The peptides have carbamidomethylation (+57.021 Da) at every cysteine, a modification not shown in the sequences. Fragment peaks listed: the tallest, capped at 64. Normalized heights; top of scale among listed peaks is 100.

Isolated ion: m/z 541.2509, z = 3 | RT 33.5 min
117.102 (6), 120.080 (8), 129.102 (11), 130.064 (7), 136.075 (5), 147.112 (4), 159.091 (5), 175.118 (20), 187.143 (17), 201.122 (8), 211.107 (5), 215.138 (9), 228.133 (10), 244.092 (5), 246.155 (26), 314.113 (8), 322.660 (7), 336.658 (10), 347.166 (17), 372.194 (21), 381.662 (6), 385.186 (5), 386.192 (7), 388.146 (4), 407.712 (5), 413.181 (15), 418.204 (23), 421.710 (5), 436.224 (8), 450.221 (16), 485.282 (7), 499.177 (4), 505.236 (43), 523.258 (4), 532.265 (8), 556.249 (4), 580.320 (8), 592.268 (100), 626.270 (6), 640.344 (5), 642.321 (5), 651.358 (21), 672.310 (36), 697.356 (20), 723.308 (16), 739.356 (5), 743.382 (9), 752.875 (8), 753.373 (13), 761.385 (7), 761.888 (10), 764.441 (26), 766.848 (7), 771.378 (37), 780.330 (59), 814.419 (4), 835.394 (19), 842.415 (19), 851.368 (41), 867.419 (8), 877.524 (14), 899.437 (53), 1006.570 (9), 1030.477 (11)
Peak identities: 147.112 (y(1) +K), 771.378 (b(7)), 899.437 (b(8) +Q), 129.102 (y(1)-H2O), 753.373 (b(7)-H2O), 743.382 (a(7))
Best match: LQACLQGQSGADMDK
P(correct): 45%
Not ruled out: -
Observed mass: 1620.731 Da

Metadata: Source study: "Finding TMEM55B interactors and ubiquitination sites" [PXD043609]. The sample was sourced from Homo sapiens. Conditions of this sample: strain: U2OS; material: cells; genotype: overexpression of TMEM55B-GFP; extract: GFP immunoprecipitation, gel bands. The proteins underwent trypsin digestion. Instrument: Orbitrap Fusion Lumos; fragmentation: HCD.